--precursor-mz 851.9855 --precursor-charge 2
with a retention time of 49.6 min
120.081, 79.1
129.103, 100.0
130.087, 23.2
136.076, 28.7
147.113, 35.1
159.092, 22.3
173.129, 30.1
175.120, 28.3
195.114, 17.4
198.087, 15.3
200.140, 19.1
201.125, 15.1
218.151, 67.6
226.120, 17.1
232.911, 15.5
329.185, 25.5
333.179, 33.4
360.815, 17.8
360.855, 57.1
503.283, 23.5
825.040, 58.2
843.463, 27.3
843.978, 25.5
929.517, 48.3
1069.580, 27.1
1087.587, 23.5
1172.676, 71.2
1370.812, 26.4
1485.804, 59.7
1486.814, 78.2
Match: RAVVQVFEGTIGIDAK (fairly confident, 90%)
Calculated mass: 1701.9414 Da; Precursor mass error: +8.8 ppm; Share of listed intensity explained: 61%; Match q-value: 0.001; Source protein: V-type proton ATPase subunit B (vatB, Q76NU1); Position in protein: 69-84; Taxon: Dictyostelium discoideum; Precursor neutral mass: 1701.956 Da; Order not shown by the fragments: R1-E8, G9-T10, G12-I13
Annotated peaks: 147.113 y1, 218.151 y2, 333.179 y3, 503.283 y5, 929.517 b8, 1087.587 b10, 1485.804 b14, 129.103 y1-H2O, 130.087 y1-NH3, 200.140 y2-H2O, 201.125 y2-NH3, 1069.580 b10-H2O, 843.463 prec-NH3++, 329.185 internal GTIG, 120.081 Imm-F, 1486.814 b14 M+1

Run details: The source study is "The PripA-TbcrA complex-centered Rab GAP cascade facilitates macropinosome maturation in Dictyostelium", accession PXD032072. The biological material was derived from Dictyostelium discoideum. The study identifies the PripA-TbcrA complex acting as a Rab GAP cascade during macropinosome maturation in Dictyostelium. Proteins bound to PripA-GFP were pulled down with anti-GFP beads, separated by SDS-PAGE, and each lane was cut into three slices for LC-MS/MS. Anti-GFP immunoprecipitation from cell lysates, SDS-PAGE, lane cut into three slices, in-gel trypsin digestion; Easy-nLC1000 C18 120 min gradient, Q Exactive top-15 DDA HCD. The proteins were cleaved with trypsin. Spectra from Q Exactive, fragmentation method HCD.